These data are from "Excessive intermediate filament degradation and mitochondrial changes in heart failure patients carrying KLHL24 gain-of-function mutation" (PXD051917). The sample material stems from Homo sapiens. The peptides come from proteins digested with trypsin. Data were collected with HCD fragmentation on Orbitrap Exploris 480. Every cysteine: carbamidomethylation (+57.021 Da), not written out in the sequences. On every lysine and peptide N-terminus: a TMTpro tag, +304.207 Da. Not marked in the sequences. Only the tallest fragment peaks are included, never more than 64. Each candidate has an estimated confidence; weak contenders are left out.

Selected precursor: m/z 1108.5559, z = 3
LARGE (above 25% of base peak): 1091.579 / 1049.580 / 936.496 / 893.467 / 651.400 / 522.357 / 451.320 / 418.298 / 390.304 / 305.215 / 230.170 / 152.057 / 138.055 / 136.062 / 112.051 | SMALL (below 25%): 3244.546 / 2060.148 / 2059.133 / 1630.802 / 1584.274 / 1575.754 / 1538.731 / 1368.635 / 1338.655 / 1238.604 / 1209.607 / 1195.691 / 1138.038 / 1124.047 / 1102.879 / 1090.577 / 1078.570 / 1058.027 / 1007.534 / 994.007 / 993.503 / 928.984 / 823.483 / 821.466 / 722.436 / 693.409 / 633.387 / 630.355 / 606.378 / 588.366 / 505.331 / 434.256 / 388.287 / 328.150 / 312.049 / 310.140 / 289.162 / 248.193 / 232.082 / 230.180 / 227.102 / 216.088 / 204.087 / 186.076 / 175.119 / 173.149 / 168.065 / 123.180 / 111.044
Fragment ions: y(1) +K 451.320, y(2) +A 522.357, y(3) +E 651.400, y(4) +A 722.436, y(5) +T 823.483, y(7) +PE 1049.580, y(8) +C 1209.607, y(9) +E 1338.655, y(11) +AE 1538.731, b(1) +L 418.298, b(2) +S 505.331, b(3) +T 606.378, b(4) +S 693.409, b(5) +Q 821.466, b(6) +D 936.496, b(7) +A 1007.534, b(8) +A 1078.570, b(9) +C 1238.604, b(11)++ +KD 893.467, b(12)++ +A 928.984, b(13)++ +E 993.503, b(14)++ +E 1058.027, b(15)++ +C 1138.038, y(3)-H2O 633.387, b(3)-H2O 588.366, a(1) 390.304, prec-NH3+++ 1102.879, internal-PE 227.102, internal-PET-H2O 310.140, internal-PET 328.150, whole tag 305.215
Proposed peptide: LSTSQDAACKDAEECPETAEAK - almost certain
Mods: only the fixed ones; Elemental formula: C119[13C]21H230N30[15N]6O51S2; Monoisotopic mass: 3322.6479 Da; Intensity explained: 52%; Bond coverage: 19 of 21; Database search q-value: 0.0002; Protein: Serine/threonine-protein phosphatase 6 regulatory subunit 3 (PPP6R3, Q5H9R7); Position in protein: 822-843; Species: Homo sapiens; Measured neutral mass: 3322.646 Da